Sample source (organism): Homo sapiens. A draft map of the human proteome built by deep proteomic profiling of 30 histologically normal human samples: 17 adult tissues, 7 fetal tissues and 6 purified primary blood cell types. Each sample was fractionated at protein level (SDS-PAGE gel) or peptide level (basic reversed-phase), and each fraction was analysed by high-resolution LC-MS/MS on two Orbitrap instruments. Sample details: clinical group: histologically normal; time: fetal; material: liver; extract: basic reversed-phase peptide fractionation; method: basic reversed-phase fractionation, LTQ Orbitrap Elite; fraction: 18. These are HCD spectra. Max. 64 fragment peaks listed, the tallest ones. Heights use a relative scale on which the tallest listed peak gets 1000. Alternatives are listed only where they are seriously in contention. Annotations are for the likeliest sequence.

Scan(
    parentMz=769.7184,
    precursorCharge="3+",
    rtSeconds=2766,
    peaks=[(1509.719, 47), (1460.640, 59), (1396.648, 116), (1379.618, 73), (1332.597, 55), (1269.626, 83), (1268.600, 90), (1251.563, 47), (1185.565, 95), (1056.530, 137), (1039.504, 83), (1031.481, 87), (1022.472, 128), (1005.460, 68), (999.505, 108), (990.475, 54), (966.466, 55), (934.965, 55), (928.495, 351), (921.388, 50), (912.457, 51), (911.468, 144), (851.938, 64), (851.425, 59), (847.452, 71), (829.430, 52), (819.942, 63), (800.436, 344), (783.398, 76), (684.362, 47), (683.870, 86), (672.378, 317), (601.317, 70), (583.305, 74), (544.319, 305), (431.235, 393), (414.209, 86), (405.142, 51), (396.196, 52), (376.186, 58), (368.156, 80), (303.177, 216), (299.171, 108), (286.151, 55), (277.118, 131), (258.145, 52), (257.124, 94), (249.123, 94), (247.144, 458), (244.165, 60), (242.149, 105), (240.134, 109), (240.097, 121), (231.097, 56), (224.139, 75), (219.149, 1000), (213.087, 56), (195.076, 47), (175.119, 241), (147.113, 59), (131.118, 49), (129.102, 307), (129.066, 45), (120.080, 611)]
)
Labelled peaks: y(1) +R 175.119, y(2) +Q 303.177, y(3) +Q 431.235, y(4) +L 544.319, y(5) +Q 672.378, y(6) +Q 800.436, y(7) +Q 928.495, b(2) +VF 247.144, b(3) +E 376.186, b(7) 847.452, y(2)-17 286.151, y(3)-17 414.209, y(7)-17 911.468, a(2) 219.149, internal ET-18 213.087, internal ET 231.097, internal EK-18 240.134, internal LQ 242.149, internal FE-28 249.123, internal QQ 257.124, internal EK 258.145, internal FE 277.118, internal QM[+15.9949]E 405.142, immonium F 120.080
Putative peptide: VFETEKLQM[+15.9949]EQQQQLQQR
Confidence in the match: 99%
Mods: oxidation on M9
Formula: C97H159N29O34S
Calculated mass: 2306.1325 Da
Precursor mass error: +0.4 ppm
Backbone bonds with an ion: 10 of 17
Source protein: Mitochondrial import receptor subunit TOM22 homolog (TOMM22, Q9NS69)
Position in protein: 100-117
Measured neutral mass: 2306.133 Da
Order taken from the database: V1-F2, T4-L7, Q8-Q11